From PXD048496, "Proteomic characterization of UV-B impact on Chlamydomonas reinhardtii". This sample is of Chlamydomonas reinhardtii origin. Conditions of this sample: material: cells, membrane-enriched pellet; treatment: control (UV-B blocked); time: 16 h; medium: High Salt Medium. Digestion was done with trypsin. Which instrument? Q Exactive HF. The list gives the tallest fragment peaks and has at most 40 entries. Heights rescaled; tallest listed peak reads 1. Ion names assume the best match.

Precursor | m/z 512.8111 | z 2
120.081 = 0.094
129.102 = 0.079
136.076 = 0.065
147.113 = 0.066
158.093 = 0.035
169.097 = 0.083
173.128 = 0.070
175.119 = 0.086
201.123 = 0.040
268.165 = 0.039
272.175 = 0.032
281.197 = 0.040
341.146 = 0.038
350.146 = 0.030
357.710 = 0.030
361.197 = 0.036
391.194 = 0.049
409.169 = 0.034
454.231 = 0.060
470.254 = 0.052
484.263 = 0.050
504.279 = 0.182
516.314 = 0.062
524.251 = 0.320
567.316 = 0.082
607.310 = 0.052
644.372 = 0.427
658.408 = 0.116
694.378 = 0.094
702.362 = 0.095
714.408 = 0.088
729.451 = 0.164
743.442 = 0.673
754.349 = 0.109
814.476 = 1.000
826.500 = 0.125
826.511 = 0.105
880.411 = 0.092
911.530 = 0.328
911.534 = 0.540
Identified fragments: 158.093 y1-NH3; 169.097 int(PA); 175.119 y1; 268.165 int(PAV); 516.314 y4; 644.372 y5; 743.442 y6; 814.476 y7; 911.530 y8
Leading candidate: IPAVQEIVR
Confidence: high
Elemental formula: C46H81N13O13
Intensity explained: 47%
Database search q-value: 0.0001
Observed mass: 1023.608 Da